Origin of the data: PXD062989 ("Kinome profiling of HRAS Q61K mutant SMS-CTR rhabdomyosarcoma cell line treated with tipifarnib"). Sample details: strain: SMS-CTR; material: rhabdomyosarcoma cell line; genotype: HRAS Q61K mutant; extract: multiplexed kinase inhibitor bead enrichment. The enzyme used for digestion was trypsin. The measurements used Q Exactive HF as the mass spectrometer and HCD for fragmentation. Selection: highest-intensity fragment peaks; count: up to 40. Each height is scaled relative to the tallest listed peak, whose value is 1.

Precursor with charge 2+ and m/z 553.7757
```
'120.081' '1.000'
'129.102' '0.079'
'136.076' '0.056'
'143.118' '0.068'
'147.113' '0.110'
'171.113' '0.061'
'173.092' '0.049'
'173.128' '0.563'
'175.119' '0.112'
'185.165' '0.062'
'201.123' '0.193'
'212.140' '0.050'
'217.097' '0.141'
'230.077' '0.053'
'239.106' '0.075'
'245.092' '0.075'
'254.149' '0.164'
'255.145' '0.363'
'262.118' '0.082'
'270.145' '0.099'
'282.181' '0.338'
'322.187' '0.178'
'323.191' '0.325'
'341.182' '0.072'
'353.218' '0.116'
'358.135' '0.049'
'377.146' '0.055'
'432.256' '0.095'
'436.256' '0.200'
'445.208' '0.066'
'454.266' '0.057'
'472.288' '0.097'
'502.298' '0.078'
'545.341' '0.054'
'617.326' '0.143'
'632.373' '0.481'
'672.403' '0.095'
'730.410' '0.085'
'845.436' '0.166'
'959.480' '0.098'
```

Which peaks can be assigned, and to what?
* 147.113 = y1 +K
* 502.298 = y4 +NQI
* 617.326 = y5 +D
* 730.410 = y6 +L
* 845.436 = y7 +D
* 959.480 = y8 +N
* 262.118 = b2 +FN
* 377.146 = b3 +D
* 129.102 = y1-H2O
* 245.092 = b2-NH3
* 358.135 = int. DNQ
* 120.081 = imm F

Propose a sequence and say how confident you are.
* FNDLDNQIK (0.99)

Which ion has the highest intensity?
The ion imm F gives the peak at m/z 120.081; it corresponds to the immonium ion of phenylalanine.

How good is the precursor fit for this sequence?
The m/z calculates to 553.7775, so the error is -3.2 ppm.